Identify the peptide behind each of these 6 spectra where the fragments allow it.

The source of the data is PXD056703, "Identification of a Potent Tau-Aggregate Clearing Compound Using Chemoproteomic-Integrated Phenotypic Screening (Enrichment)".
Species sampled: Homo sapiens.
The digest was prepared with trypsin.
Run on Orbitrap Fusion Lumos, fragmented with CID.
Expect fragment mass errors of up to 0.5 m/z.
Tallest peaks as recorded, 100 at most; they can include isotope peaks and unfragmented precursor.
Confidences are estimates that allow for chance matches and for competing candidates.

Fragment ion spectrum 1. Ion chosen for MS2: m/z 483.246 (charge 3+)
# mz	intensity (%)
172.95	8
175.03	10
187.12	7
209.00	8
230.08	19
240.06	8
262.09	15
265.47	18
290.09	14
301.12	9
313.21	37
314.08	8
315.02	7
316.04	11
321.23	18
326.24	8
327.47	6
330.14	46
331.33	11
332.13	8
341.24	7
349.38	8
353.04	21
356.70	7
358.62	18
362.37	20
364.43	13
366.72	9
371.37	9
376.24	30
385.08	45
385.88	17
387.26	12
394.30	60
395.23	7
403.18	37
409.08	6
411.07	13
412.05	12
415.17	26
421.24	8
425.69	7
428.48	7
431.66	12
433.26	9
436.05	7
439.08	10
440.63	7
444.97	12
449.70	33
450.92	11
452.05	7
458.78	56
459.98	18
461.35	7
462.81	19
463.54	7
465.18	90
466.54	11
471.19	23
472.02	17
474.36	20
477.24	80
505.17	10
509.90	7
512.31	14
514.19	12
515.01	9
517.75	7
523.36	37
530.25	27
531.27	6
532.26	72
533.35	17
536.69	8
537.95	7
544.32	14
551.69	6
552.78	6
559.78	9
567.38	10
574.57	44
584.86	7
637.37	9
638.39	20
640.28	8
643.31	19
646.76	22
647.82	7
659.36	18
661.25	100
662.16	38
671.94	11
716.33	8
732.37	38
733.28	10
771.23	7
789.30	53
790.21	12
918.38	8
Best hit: DGK(tmt)EGAEEIDR (0.99)
Chemical formula: C56[13C]4H99N16[15N]O24
Bonds covered: 9 of 10
Residues the ladder does not order: D1-G2
Explained peaks:
661.25	y5
477.24	parent-H2O^3
532.26	y4
394.30	b6^2
458.78	b7^2
789.30	y7
330.14	b4^2
662.16	y5 isotope
732.37	y6
403.18	y3
523.36	b8^2
449.70	b7-H2O^2
530.25	b3
638.39	y9^2
659.36	b4
358.62	b5^2
533.35	y4 isotope
290.09	y2
790.21	y7 isotope
514.19	y4-H2O or b8-H2O^2
733.28	y6 isotope
175.03	y1
637.37	b10^2
366.72	y6^2
918.38	y8
172.95	b2
716.33	b5
531.27	b3 isotope

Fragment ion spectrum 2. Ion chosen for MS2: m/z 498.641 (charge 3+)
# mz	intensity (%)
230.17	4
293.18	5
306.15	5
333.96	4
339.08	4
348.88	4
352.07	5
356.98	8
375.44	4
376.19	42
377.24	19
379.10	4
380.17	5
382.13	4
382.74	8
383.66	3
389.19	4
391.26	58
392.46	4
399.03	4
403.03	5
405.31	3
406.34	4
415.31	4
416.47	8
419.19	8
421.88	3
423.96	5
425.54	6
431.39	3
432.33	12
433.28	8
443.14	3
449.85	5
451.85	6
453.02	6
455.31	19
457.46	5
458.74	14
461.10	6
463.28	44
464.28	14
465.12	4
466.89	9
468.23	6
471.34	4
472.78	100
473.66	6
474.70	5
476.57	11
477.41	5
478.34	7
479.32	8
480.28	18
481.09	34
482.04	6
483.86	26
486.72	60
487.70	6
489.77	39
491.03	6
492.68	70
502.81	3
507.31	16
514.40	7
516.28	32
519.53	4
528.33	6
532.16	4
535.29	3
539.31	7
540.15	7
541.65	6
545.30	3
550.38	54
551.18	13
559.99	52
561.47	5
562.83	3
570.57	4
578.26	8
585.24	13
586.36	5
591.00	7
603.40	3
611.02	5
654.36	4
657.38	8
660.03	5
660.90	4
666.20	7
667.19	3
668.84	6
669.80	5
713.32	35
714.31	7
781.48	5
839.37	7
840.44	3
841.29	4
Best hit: K(tmt)GIGPVYSSK(tmt) (0.95)
Chemical formula: C63[13C]8H118N14[15N]2O18
Bonds covered: 7 of 9
Residues the ladder does not order: K1-G2, P5-V6
Explained peaks:
472.78	b7^2
492.68	parent-H2O^3
391.26	b6^2
550.38	y3
559.99	b9^2
463.28	y2
376.19	y1
713.32	y4
516.28	b8^2
483.86	y7^2
455.31	y6^2
507.31	b8-H2O^2
464.28	y2 isotope
551.18	y3 isotope
585.24	b4
714.31	y4 isotope
528.33	b3
781.48	b6
586.36	b4 isotope
415.31	b2

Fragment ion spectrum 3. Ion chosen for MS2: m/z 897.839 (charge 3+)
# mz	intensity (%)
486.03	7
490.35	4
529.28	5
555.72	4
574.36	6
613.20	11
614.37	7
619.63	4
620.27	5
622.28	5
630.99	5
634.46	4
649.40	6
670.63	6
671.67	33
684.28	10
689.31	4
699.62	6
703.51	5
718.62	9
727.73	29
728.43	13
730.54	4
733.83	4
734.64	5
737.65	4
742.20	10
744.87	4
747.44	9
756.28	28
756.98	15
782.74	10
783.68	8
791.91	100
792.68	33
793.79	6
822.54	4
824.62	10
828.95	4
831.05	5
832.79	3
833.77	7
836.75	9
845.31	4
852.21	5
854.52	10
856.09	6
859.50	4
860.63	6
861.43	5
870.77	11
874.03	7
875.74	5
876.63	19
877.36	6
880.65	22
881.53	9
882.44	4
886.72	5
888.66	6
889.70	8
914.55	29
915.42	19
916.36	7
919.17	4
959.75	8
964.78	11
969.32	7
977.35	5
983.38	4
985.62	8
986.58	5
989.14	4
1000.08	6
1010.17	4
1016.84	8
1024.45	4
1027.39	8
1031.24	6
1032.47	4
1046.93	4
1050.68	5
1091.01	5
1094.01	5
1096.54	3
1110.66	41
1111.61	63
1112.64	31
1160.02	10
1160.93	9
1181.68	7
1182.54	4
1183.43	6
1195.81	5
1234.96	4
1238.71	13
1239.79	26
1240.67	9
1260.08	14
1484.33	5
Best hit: K(tmt)TDPWSLLAVLGAPVPSDLQAQR (0.70)
Explained peaks:
791.91	b13^2
1110.66	y10
727.73	b11^2
914.55	y8
756.28	b12^2
880.65	b15-H2O^2
915.42	y8 isotope
1238.71	y12
1160.02	b20^2
782.74	b13-H2O^2
718.62	b11-H2O^2
889.70	b15^2
1181.68	y11
574.36	b3
730.54	y6
1182.54	y11 isotope

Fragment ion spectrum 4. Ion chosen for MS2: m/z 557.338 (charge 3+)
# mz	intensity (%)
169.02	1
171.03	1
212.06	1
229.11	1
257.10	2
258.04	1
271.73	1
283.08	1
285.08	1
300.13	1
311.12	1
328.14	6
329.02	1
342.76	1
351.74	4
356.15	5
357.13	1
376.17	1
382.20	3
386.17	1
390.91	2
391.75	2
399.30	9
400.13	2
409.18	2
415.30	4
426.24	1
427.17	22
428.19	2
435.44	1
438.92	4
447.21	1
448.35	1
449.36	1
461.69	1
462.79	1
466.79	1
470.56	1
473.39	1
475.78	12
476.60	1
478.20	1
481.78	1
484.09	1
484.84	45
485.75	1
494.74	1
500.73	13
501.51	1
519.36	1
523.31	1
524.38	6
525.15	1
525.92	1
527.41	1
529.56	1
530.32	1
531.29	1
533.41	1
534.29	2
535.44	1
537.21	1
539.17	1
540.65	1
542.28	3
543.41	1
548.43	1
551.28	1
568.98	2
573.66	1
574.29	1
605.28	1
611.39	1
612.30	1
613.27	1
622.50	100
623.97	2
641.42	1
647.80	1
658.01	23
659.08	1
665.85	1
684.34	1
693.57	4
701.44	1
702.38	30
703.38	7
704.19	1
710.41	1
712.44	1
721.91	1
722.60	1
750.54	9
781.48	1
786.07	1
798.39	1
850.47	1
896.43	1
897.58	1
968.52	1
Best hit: VAGGAAPSK(tmt)PASAK(tmt) (0.99)
Chemical formula: C68[13C]8H130N18[15N]2O21
Bonds covered: 6 of 13
Residues the ladder does not order: V1-A2, P7-K9, P10-A11, S12-K14
Explained peaks:
622.50	y8^2
484.84	b9^2
702.38	y5
658.01	y9^2
427.17	b6
500.73	y12^3
475.78	b9-H2O^2 or y11-H2O^3
750.54	y12^2
703.38	y5 isotope
328.14	a5
356.15	b5
438.92	y9^3
351.74	y5^2
415.30	y8^3
693.57	y10^2
428.19	b6 isotope
534.29	y3
357.13	b5 isotope
535.44	y3 isotope

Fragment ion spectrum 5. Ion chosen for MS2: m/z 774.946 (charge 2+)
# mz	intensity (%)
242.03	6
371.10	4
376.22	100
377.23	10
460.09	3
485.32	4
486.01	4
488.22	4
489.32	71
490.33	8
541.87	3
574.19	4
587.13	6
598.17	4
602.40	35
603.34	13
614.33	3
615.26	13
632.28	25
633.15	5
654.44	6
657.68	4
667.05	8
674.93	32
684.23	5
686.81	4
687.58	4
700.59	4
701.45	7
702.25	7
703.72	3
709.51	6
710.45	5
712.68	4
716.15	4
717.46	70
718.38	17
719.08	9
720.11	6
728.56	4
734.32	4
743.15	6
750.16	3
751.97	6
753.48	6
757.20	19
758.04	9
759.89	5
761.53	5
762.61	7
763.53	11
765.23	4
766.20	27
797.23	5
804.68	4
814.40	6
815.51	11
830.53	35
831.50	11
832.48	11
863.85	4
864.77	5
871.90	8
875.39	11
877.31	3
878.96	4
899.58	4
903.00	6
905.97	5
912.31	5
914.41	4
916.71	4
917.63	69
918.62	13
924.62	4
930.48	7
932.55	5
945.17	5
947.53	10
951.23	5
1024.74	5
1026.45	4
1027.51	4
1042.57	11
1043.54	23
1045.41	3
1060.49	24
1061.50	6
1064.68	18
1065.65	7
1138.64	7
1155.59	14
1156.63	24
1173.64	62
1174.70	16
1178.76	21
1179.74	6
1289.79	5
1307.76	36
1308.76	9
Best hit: LQENFSLDLLK(tmt) (0.99)
Chemical formula: C68[13C]4H118N15[15N]O21
Bonds covered: 9 of 10
Residues the ladder does not order: L1-Q2
Explained peaks:
376.22	y1
489.32	y2
717.46	y4
917.63	y6
1173.64	b10
1307.76	y9
830.53	y5
602.40	y3
766.20	parent-H2O^2
632.28	b5
1060.49	b9
1156.63	b10-NH3
1043.54	b9-NH3
1178.76	y8
1064.68	y7
718.38	y4 isotope
1174.70	b10 isotope
1155.59	b10-H2O
918.62	y6 isotope
615.26	b5-NH3
603.34	y3 isotope
831.50	y5 isotope
1042.57	b9-H2O
947.53	b8
377.23	y1 isotope
1308.76	y9 isotope
490.33	y2 isotope
702.25	b6-NH3
1065.65	y7 isotope
930.48	b8-NH3
814.40	b7-H2O
1179.74	y8 isotope
1061.50	b9 isotope
1289.79	y9-H2O
633.15	b5 isotope
485.32	b4
371.10	b3
899.58	y6-H2O
614.33	b5-H2O

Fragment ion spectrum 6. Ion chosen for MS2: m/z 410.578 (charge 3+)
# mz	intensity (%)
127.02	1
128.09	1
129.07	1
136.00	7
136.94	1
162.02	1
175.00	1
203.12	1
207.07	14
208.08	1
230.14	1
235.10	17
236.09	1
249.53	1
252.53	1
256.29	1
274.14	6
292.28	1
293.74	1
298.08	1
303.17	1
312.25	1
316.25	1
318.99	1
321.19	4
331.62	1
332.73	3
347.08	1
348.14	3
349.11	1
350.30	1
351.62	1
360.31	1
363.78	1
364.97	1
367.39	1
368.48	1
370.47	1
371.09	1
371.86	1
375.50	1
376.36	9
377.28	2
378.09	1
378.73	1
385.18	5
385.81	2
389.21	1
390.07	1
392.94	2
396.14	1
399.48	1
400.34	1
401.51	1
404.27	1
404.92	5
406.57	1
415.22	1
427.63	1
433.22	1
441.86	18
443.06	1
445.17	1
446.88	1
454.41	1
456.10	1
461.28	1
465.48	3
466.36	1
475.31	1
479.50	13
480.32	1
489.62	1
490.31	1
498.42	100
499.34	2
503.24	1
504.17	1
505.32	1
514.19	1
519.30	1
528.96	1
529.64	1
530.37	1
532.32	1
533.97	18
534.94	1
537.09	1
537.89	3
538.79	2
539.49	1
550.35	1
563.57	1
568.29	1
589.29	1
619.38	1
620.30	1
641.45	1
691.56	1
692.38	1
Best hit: YALIQHQK(tmt) (0.99)
Chemical formula: C54[13C]4H93N14[15N]O14
Bonds covered: 6 of 7
Residues the ladder does not order: H6-Q7
Explained peaks:
498.42	y6^2
441.86	y5^2
533.97	y7^2
235.10	b2
207.07	a2
376.36	y1
385.18	y4^2
321.19	y3^2
348.14	b3
332.73	y6^3
377.28	y1 isotope